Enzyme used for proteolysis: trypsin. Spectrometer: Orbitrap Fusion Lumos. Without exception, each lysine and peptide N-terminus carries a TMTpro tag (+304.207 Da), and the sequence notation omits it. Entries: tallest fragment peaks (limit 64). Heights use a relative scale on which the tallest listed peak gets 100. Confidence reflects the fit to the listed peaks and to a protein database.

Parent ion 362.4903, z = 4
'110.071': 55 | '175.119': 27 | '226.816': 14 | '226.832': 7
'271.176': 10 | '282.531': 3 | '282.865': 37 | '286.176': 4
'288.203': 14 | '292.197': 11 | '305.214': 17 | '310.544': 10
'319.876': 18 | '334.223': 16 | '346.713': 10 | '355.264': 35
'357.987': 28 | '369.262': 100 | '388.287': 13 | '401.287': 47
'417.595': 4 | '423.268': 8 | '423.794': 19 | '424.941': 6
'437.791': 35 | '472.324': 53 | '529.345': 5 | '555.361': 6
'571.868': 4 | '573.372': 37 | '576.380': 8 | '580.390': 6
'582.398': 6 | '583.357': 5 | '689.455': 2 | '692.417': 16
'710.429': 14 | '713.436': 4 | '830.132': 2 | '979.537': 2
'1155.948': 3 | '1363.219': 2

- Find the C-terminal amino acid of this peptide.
  Arginine, i.e. R.

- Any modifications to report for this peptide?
  No, none to report.

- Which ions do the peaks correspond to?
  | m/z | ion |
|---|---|
| 110.071 | imm. H |
| 175.119 | y1 |
| 271.176 | y2-NH3 |
| 286.176 | int TAL |
| 288.203 | y2 |
| 292.197 | b2(3+) |
| 305.214 | tag ion |
| 346.713 | y6-H2O(2+) |
| 357.987 | precursor-H2O(4+) |
| 369.262 | b1(2+) |
| 401.287 | y3 |
| 437.791 | b2(2+) |
| 472.324 | y4 |
| 555.361 | y5-H2O |
| 573.372 | y5 |
| 692.417 | y6-H2O |
| 710.429 | y6 |

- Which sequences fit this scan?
  KHTALIR
Confidence in the match: 99%

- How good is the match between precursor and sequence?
  The m/z should be 362.4905 in theory, so the error is -0.5 ppm.

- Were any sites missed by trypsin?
  1; cleavage was missed after K1.

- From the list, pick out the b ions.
  b1 and b2.